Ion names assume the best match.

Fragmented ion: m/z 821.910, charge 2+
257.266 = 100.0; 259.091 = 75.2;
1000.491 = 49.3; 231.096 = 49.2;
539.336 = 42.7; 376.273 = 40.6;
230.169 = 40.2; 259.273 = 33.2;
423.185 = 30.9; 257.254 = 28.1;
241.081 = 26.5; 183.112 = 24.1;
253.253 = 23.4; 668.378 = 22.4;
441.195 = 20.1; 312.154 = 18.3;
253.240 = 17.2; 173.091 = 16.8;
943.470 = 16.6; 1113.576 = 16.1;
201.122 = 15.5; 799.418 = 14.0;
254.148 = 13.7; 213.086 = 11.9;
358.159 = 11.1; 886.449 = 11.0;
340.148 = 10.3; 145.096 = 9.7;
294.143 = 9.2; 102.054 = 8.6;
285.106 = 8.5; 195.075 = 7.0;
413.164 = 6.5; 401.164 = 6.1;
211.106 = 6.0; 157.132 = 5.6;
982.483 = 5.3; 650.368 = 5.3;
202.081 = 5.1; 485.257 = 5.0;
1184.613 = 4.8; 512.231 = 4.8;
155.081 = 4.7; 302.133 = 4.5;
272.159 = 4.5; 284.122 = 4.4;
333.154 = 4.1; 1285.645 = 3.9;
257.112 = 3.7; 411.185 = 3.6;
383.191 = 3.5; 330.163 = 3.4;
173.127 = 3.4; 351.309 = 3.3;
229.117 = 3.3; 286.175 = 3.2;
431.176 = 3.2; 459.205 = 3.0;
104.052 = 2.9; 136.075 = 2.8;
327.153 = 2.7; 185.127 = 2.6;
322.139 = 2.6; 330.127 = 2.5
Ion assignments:
102.05 → a1+
104.05 → Imm-M
136.08 → Imm-Y
145.10 → internal TA-CO
155.08 → internal TA-H2O
157.13 → internal AL-CO
173.09 → internal TA
173.13 → internal VT-CO
183.11 → internal VT-H2O
185.13 → internal AL
201.12 → internal VT
202.08 → internal GGS
211.11 → internal EV-H2O
229.12 → internal EV
230.17 → tag ion
231.10 → a2+
241.08 → b2-H2O+
254.15 → internal VTA-H2O
259.09 → b2+
272.16 → internal VTA
286.18 → internal TAL
330.16 → a3+
340.15 → b3-H2O+
358.16 → b3+
376.27 → y1+
441.20 → b4-H2O+
459.21 → b4+
512.23 → b5-H2O+
539.34 → y2+
650.37 → y3-H2O+
668.38 → y3+
799.42 → y4+
886.45 → y5+
943.47 → y6+
982.48 → y7-H2O+
1000.49 → y7+
1113.58 → y8+
1184.61 → y9+
Candidate sequences:
1. EEVTALGGSMEYK[+229.1629] - firm, 99%
Mods: a TMT 6/10/11-plex tag on K13
Chemical formula: C68[13C]4H116N15[15N]O25S
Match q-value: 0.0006
Measured neutral mass: 1641.805 Da

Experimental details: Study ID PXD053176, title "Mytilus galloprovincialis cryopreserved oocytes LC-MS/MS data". The sample was sourced from Mytilus galloprovincialis. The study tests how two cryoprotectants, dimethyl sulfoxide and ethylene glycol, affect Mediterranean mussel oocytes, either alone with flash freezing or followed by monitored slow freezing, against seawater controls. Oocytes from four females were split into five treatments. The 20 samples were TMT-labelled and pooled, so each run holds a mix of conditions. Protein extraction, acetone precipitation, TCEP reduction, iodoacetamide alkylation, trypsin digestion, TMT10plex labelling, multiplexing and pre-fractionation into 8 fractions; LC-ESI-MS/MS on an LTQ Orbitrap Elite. Sample conditions: material: oocytes; multiplexed conditions: seawater control, DMSO 1.5 M, ethylene glycol 1.5 M, each cryoprotectant with flash freezing or monitored slow freezing; fraction: 1. The digest was prepared with trypsin. Spectrometer: LTQ Orbitrap Elite.